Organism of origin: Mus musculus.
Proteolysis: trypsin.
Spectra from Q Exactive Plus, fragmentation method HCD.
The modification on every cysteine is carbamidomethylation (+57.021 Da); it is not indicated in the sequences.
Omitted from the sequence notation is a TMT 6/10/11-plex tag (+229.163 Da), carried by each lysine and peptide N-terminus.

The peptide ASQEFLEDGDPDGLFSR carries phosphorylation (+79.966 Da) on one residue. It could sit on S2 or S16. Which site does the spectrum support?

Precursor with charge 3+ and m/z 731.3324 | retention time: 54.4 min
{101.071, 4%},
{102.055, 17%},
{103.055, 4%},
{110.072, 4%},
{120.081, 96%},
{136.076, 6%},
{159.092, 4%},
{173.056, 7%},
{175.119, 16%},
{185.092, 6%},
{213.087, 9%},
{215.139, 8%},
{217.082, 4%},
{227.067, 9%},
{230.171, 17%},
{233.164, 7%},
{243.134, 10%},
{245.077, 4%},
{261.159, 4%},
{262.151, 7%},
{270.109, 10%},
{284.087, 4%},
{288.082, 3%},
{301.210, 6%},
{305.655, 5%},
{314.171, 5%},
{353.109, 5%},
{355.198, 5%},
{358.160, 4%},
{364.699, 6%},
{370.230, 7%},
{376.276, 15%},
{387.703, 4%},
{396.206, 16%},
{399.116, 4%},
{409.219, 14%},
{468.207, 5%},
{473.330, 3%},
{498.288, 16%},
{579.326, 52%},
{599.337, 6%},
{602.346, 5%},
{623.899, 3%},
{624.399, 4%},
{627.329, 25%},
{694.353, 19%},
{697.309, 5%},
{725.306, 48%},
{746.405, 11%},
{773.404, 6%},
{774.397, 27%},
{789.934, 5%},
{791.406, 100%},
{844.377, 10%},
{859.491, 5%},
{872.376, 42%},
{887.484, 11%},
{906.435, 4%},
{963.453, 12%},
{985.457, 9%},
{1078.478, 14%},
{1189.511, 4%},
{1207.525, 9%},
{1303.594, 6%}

AS[+79.9663]QEFLEDGDPDGLFSR, with S2 as the site. The site that agrees with y5+ at 579.326, b4+ at 725.306 and y7+ at 791.406 is S2 and not S16.

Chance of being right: 99%
Fragment annotation:
* 101.071 = Imm-Q
* 102.055 = Imm-E
* 120.081 = Imm-F
* 173.056 = int. DG
* 175.119 = y1+
* 185.092 = int. DP-CO
* 213.087 = int. DP
* 215.139 = int. LE-CO
* 217.082 = int. ED-CO
* 227.067 = int. ED-H2O
* 230.171 = whole tag
* 233.164 = int. FL-CO
* 243.134 = int. LE
* 245.077 = int. ED
* 261.159 = int. FL
* 262.151 = y2+
* 270.109 = int. GDP
* 288.082 = int. DGD
* 301.210 = b1+
* 358.160 = int. LED
* 370.230 = b2-H3PO4+
* 396.206 = y7++
* 409.219 = y3+
* 468.207 = b2+
* 498.288 = b3-H3PO4+
* 579.326 = y5+
* 627.329 = b4-H3PO4+
* 694.353 = y6+
* 697.309 = a4+
* 725.306 = b4+
* 774.397 = b5-H3PO4+
* 791.406 = y7+
* 844.377 = a5+
* 872.376 = b5+
* 887.484 = b6-H3PO4+
* 906.435 = y8+
* 963.453 = y9+
* 985.457 = b6+
* 1078.478 = y10+
* 1189.511 = y11-H2O+
* 1207.525 = y11+
* 1303.594 = b10-H3PO4+